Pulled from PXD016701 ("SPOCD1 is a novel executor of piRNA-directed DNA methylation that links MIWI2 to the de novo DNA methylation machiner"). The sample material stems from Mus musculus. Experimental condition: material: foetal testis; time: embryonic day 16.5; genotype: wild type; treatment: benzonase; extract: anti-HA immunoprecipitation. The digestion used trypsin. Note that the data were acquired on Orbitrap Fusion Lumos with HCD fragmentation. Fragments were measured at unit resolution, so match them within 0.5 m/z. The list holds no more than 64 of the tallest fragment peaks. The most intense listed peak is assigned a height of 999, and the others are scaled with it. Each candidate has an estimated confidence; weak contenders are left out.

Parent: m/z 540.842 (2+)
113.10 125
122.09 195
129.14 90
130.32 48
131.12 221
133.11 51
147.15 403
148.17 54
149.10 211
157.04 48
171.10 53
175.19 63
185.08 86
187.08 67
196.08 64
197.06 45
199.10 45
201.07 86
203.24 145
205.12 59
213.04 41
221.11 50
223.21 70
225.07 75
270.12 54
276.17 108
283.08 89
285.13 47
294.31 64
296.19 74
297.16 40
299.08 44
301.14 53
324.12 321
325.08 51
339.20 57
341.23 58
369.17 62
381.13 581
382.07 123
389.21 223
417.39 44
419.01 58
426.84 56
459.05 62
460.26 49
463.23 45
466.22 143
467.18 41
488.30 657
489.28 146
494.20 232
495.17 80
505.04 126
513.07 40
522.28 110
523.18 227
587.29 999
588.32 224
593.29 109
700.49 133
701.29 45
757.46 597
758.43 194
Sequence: [Gln->pyro-Glu]-QLVGLVVLTR, probability 0.99
PTMs: cyclisation to pyroglutamate on the N-terminus
Elemental formula: C50H89N13O13
Matched intensity: 58%
Backbone bonds with an ion: 8 of 9
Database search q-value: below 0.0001
Protein's organism: Mus musculus
Measured neutral mass: 1079.669 Da
Assigned peaks: y5+ (587.29), y4+ (488.30), y7+ (757.46), b4+ (381.13), b3+ (324.12), b5+ (494.20), y5+ iso1 (588.32), y3+ (389.21), y7+ iso1 (758.43), y4+ iso1 (489.28), a5+ (466.22), y6+ (700.49), b4+ iso1 (382.07), b6+ (593.29), y2+ (276.17), b5+ iso1 (495.17), b2+ (225.07), a3+ (296.19), y1+ (175.19), y1-H2O+ (157.04), y6+ iso1 (701.29)